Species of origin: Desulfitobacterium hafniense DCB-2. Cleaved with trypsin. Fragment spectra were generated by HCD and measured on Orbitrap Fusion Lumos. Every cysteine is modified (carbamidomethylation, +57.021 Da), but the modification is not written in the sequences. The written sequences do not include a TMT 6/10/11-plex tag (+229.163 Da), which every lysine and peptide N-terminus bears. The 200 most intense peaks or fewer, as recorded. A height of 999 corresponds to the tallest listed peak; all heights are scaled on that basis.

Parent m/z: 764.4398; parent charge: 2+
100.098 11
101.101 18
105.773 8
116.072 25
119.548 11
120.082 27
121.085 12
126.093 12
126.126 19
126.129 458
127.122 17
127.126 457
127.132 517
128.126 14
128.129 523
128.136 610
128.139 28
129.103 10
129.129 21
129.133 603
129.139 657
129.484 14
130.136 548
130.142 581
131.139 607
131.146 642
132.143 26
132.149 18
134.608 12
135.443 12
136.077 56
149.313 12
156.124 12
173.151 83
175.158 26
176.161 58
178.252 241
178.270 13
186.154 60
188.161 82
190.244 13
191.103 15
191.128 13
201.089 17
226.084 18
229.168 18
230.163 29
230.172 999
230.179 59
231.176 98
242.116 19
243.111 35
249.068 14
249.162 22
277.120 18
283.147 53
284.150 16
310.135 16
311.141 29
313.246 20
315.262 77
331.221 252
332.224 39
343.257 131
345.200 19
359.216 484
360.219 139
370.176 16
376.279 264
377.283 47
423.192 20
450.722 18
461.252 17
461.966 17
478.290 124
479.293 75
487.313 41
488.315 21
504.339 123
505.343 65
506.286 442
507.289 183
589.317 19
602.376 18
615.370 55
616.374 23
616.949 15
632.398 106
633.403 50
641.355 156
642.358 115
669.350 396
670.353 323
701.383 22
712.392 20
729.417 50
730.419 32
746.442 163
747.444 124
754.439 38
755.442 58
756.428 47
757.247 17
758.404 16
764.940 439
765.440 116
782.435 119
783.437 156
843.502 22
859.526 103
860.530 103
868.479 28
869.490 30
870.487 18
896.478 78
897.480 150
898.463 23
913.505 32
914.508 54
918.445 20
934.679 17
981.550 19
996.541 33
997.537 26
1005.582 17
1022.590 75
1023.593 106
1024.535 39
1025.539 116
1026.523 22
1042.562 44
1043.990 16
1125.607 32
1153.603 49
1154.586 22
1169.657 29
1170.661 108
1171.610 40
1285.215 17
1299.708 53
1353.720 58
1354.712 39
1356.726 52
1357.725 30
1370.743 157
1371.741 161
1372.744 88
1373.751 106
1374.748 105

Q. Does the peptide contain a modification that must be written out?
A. None.

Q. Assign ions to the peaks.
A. 376.28 is y1 +K, 504.34 is y2 +Q, 632.40 is y3 +Q, 746.44 is y4 +N, 859.53 is y5 +I, 1022.59 is y6 +Y, 1169.66 is y7 +F, 359.22 is b1 +E, 506.29 is b2 +F, 669.35 is b3 +Y, 782.44 is b4 +I, 896.48 is b5 +N, 1024.54 is b6 +Q, 487.31 is y2-NH3, 615.37 is y3-NH3, 729.42 is y4-NH3, 331.22 is a1, 478.29 is a2, 641.36 is a3, 754.44 is a4, 868.48 is a5, 996.54 is a6, 243.11 is internal NQ, 283.15 is internal FY-CO, 311.14 is internal FY, 120.08 is Imm-F, 136.08 is Imm-Y, 230.17 is whole tag, 126.13 is reporter, 126.13 is reporter, 127.12 is reporter, 127.13 is reporter, 127.13 is reporter, 128.13 is reporter, 128.13 is reporter, 128.14 is reporter, 128.14 is reporter, 129.13 is reporter, 129.13 is reporter, 129.14 is reporter, 130.14 is reporter, 130.14 is reporter, 131.14 is reporter, 131.15 is reporter, 132.14 is reporter+i, 132.15 is reporter+i, 231.18 is whole tag+i, 284.15 is internal FY-CO+i, 332.22 is a1+i, 360.22 is b1+i, 377.28 is y1+i, 479.29 is a2+i, 488.32 is y2-NH3+i, 505.34 is y2+i, 507.29 is b2+i, 616.37 is y3-NH3+i, 633.40 is y3+i, 642.36 is a3+i, 670.35 is b3+i, 730.42 is y4-NH3+i, 747.44 is y4+i, 860.53 is y5+i, 869.49 is a5+i, 870.49 is a5+2i, 997.54 is a6+i

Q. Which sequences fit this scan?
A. EFYINQQK
Probability correct: 99%

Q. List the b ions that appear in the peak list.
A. b1, b2, b3, b4, b5 and b6.

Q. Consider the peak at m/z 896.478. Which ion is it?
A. m/z 896.478 is labelled b5, which refers to the first 5 residues (EFYIN), charge 1+.

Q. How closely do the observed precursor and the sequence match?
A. The calculated m/z equals 764.4322; accordingly, the error equals +9.9 ppm.

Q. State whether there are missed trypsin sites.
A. None were missed.